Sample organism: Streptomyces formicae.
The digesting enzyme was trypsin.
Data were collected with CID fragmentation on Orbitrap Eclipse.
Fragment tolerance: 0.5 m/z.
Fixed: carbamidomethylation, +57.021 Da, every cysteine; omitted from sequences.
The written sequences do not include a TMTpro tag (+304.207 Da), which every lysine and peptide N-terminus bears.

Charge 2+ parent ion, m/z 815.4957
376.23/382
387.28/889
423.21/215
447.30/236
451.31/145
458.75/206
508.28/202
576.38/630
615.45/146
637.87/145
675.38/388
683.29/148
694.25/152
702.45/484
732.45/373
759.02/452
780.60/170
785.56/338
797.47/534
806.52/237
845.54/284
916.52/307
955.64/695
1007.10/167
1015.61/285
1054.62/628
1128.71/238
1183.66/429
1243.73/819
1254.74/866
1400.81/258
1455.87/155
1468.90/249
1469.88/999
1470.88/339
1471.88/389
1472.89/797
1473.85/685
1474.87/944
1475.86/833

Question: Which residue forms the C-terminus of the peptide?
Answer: R, arginine.

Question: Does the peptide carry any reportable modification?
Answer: Modifications to report: none.

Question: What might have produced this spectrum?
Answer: AAEVGLAVLDVLR, probability 99%

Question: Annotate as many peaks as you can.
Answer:
m/z 376.23: b1
m/z 387.28: y3
m/z 447.30: b2
m/z 576.38: b3
m/z 615.45: y5
m/z 675.38: b4
m/z 732.45: b5
m/z 785.56: y7
m/z 806.52: parent-H2O²⁺
m/z 845.54: b6
m/z 916.52: b7
m/z 955.64: y9
m/z 1015.61: b8
m/z 1054.62: y10
m/z 1128.71: b9
m/z 1183.66: y11
m/z 1243.73: b10
m/z 1254.74: y12
m/z 1455.87: b12